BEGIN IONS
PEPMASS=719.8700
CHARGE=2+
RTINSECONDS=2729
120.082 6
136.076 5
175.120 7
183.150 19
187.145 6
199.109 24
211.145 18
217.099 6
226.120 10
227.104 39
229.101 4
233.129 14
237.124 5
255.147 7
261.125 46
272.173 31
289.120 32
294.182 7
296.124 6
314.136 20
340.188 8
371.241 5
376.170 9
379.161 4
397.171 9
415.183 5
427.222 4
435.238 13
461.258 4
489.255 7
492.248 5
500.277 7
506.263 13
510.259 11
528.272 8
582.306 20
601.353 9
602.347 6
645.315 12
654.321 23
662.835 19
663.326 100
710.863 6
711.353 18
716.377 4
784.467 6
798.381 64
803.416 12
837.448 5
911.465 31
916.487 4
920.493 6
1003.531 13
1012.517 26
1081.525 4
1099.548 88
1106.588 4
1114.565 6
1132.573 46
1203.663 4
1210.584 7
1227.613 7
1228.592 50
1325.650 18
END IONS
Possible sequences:
1) IPQ(deam)STLSEFYPR, probability 99%
Modifications: deamidation on Q3
Elemental formula: C66H99N15O21
Calculated monoisotopic mass: 1437.7140 Da
Precursor error: +8.0 ppm
Explained intensity: 72%
Taxon: Homo sapiens
Neutral mass: 1437.725 Da
Order not fixed by the main ion series: none
Fragment assignments:
120.082	immonium F
136.076	immonium Y
175.120	y1
183.150	a2
199.109	int PQ(deam)-28
211.145	b2
227.104	int PQ(deam)
233.129	int YP-28
255.147	y2-17
261.125	int YP
272.173	y2
296.124	int PQ(deam)S-18
314.136	int PQ(deam)S
340.188	b3
415.183	int PQ(deam)ST
427.222	b4
435.238	y3
500.277	a5
510.259	b5-18
528.272	b5
582.306	y4
654.321	y11-18(2+)
663.326	y11(2+)
710.863	p-18(2+)
711.353	y5
798.381	y6
911.465	y7
1012.517	y8
1099.548	y9
1210.584	y10-18
1228.592	y10
1325.650	y11

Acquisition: The sample material stems from Homo sapiens. Enzyme: trypsin. Fragmentation used: HCD.